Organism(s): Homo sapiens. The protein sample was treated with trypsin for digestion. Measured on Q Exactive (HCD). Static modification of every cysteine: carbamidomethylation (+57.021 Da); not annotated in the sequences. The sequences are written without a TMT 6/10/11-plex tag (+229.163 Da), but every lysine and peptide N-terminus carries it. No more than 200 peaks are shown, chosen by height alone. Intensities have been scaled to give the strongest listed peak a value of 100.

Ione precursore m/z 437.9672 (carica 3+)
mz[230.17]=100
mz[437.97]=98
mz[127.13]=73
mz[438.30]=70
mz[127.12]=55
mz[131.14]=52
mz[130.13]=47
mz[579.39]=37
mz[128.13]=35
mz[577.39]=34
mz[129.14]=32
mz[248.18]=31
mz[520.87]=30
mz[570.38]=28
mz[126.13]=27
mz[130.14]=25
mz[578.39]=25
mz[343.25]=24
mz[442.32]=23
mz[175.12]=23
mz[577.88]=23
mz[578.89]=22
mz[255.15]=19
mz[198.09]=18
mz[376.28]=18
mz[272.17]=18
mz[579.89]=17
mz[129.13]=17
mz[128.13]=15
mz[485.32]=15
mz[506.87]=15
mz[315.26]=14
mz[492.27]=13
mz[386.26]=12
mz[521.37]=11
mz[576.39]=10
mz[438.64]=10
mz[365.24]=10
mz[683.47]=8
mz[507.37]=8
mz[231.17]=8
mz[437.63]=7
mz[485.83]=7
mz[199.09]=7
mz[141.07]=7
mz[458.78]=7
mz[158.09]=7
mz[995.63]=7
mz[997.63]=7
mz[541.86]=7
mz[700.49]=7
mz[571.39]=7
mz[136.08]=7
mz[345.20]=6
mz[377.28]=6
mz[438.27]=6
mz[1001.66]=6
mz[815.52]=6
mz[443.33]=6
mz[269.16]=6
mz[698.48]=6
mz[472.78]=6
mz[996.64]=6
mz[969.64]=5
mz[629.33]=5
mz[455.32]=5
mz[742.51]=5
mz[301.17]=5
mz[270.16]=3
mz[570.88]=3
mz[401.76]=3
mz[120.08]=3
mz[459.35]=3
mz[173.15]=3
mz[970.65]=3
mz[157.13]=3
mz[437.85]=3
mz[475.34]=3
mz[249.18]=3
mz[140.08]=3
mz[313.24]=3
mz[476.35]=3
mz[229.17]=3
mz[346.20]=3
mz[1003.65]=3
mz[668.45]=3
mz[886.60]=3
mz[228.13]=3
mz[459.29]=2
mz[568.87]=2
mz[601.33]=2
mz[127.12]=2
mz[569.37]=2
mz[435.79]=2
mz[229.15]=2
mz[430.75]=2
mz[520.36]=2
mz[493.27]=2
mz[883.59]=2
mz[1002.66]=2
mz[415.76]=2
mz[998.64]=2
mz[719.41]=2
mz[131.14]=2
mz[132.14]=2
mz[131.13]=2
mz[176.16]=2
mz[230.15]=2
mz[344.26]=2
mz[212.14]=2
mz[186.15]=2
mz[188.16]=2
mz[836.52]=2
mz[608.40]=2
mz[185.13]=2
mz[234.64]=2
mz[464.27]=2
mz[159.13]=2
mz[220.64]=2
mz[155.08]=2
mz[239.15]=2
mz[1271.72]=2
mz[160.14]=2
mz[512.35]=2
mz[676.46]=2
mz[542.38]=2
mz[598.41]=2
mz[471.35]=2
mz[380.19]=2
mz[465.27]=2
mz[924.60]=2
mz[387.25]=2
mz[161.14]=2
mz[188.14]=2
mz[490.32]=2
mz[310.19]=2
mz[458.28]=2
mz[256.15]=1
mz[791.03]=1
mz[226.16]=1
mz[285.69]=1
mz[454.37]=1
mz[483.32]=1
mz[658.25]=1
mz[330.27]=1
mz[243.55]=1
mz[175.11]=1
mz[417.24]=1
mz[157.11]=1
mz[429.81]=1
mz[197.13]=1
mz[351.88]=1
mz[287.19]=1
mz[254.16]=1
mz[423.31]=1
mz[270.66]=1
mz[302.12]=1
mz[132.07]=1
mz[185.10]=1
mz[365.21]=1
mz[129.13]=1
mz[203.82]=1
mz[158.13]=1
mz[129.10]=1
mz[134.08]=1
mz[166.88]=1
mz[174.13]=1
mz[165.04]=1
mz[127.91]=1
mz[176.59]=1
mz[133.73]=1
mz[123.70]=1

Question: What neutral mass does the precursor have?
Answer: The expression (m/z − 1.00728) × 3 evaluates to 1310.880 Da.

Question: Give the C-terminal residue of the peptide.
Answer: R, that is, arginine.

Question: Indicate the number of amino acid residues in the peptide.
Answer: Number of residues: 7.

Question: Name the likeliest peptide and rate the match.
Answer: {"IVQLKPR": "99%"}

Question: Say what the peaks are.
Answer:
126.13,tag reporter
127.12,tag reporter
127.12,tag reporter
127.13,tag reporter
128.13,tag reporter
128.13,tag reporter
129.13,tag reporter
129.13,tag reporter
129.14,tag reporter
130.13,tag reporter
130.14,tag reporter
131.13,tag reporter
131.14,tag reporter
131.14,tag reporter
132.14,tag reporter M+1
157.11,y1-H2O+
158.09,y1-NH3+
175.12,y1+
230.17,whole tag
231.17,whole tag M+1
254.16,y2-H2O+
255.15,y2-NH3+
256.15,y2-NH3+ M+1
272.17,y2+
315.26,a1+
343.25,b1+
344.26,b1+ M+1
435.79,y5++
437.97,precursor+++
438.30,precursor+++ M+1
438.64,precursor+++ M+2
442.32,b2+
443.33,b2+ M+1
485.32,y6++
485.83,y6++ M+1
512.35,b5-NH3++
520.87,b5++
521.37,b5++ M+1
542.38,a3+
570.38,b3+
571.39,b3+ M+1
683.47,b4+
698.48,int. VQLK
742.51,y4+
969.64,y6+
970.65,y6+ M+1

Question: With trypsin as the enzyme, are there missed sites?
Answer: Zero missed sites.